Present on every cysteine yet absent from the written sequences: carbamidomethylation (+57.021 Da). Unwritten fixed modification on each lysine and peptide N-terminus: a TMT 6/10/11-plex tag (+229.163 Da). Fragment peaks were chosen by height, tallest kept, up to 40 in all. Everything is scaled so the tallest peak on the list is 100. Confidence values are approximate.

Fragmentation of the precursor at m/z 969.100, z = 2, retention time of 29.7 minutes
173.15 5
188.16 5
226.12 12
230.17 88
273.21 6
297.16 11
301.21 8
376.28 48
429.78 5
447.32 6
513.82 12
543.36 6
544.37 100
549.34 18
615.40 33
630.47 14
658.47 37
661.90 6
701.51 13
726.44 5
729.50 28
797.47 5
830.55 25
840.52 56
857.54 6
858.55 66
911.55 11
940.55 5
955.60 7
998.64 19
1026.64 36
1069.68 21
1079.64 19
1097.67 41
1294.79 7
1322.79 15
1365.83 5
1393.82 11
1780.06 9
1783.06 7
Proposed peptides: {"AKAEPAAPQAPAK": 0.99}
Backbone bonds with an ion: 11 of 12 | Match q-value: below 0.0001 | Protein's organism: Mus musculus | Precursor neutral mass: 1936.185 Da
Identified fragments: y3 544.37, tag ion 230.17, b4 858.55, y6 840.52, y1 376.28, b7 1097.67, b2 658.47, b6 1026.64, y4 615.40, b3 729.50, a4 830.55, a7 1069.68, y9 1079.64, a6 998.64, b7++ 549.34, b9 1322.79, a2 630.47, a3 701.51, internal PQ 226.12, b6++ 513.82, b10 1393.82, y7 911.55, internal APQ 297.16, b1 301.21, a9 1294.79, b5 955.60, b9++ 661.90, y2 447.32, a1 273.21, a10 1365.83, y5-NH3 726.44

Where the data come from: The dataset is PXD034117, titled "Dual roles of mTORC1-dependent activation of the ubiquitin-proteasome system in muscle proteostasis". The sample was obtained from Mus musculus. Gastrocnemius or tibialis anterior lysed in SDC, trypsin digested, TMT 10-plex labeled, high-pH fractionated into 12 fractions; nanoLC (EASY-nLC 1000, C18, 90 min gradient) on Q Exactive HF, HCD. Recorded for this sample: material: skeletal muscle. The digesting enzyme was trypsin. MS/MS acquired on Q Exactive HF.